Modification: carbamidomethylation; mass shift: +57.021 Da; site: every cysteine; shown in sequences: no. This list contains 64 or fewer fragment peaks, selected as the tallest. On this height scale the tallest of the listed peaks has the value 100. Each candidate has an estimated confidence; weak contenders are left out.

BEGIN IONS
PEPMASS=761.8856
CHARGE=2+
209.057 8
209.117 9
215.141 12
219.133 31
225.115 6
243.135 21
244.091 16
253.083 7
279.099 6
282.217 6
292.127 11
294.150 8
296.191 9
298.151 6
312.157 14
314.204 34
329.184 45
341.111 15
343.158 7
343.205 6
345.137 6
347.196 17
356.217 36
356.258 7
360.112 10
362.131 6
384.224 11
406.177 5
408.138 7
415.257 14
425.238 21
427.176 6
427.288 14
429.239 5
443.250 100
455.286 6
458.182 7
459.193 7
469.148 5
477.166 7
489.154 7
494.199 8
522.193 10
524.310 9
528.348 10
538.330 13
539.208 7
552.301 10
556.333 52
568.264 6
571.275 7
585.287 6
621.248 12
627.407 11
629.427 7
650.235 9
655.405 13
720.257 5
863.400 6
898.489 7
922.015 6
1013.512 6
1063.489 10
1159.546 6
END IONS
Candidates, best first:
  SILELVNEDYQSI - confident, 99%
Modified residues: none; Formula: C67H107N15O25; Explained intensity: 61%; Bonds covered: 8 of 12; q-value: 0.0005; Protein match: Small ribosomal subunit protein bS6m (MRP17, P28778); Location: 119-131; Stretches of unproven order: S1-L3, N7-E8, S12-I13
Annotated peaks: y2 +SI 219.13, y3 +Q 347.20, b3 +SIL 314.20, b4 +E 443.25, b5 +L 556.33, b6 +V 655.41, b8 +NE 898.49, b9 +D 1013.51, y3-H2O 329.18, y9-NH3 1063.49, b3-H2O 296.19, b4-H2O 425.24, b5-H2O 538.33, b10-NH3 1159.55, a4 415.26, a6 627.41, int LE 243.14, int NE 244.09, int DY 279.10, int YQ 292.13, int VNE 343.16, int ILE 356.22, int EDY 408.14, int LELV 455.29

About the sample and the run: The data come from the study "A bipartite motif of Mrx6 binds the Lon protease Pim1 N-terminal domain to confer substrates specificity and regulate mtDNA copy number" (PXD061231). Sample from Saccharomyces cerevisiae. Experimental condition: material: mitochondria. Digestion was done with trypsin. These spectra were measured on impact II. Charge deconvolution was applied to those fragments whose charge was readable.